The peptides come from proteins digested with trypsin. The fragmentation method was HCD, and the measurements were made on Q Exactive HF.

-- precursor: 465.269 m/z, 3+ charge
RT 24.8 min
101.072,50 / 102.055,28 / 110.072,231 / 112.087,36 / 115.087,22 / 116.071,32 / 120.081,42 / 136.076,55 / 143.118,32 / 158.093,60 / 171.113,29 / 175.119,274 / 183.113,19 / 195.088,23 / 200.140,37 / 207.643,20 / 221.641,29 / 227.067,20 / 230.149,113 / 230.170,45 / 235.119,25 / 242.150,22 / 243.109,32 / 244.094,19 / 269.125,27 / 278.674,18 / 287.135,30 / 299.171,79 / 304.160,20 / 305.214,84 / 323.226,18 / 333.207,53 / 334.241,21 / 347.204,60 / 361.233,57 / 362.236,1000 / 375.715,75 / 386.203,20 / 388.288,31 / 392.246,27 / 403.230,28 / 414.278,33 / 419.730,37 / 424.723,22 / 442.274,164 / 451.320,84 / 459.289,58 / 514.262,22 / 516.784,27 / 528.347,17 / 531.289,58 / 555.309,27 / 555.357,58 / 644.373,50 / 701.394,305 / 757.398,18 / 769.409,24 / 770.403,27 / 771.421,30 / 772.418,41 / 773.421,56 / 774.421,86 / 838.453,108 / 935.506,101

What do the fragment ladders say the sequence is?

Charge 3+ and m/z 465.269 put the neutral mass of the precursor at 1392.785 Da.

For the y series, read from the C-terminus and start from water plus a proton (19.018):
y1 175.119: +156.101 = R
y2 304.160: +129.041 = E
y3 403.230: +99.070 = V
y4 531.289: +128.059 = Q
y5 644.373: +113.084 = L/I
y6 701.394: +57.021 = G
y7 838.453: +137.059 = H
y8 935.506: +97.053 = P
Interval from the last y ion to the full peptide (MH+): 458.29 = a mass that would fit G + P, after taking off the terminal +304.21

Starting from a proton (1.007), the b series reads from the N-terminus:
b1 362.236: +361.229 = G with the terminal +304.21
b2 459.289: +97.053 = P

Peptide matched to the spectrum: [TMTpro]-GPPHGIQVER, computed mass 1392.780 Da. Telling L from I takes more than these masses.

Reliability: confident
Peaks accounted for: 101.072 = immonium Q, 102.055 = immonium E, 110.072 = immonium H, 112.087 = immonium R-NH3, 143.118 = internal GI-CO, 158.093 = y1-NH3, 171.113 = internal GI, 175.119 = y1, 195.088 = internal HG, 235.119 = internal PH, 242.150 = internal IQ, 287.135 = y2-NH3, 299.171 = internal GIQ, 304.160 = y2, 305.214 = cleaved tag, 334.241 = a1, 347.204 = b4^2, 362.236 = b1, 375.715 = b5^2, 386.203 = y3-NH3, 403.230 = y3, 419.730 = y7^2, 459.289 = b2, 514.262 = y4-NH3, 516.784 = y9^2, 528.347 = a3, 531.289 = y4, 644.373 = y5, 701.394 = y6, 838.453 = y7, 935.506 = y8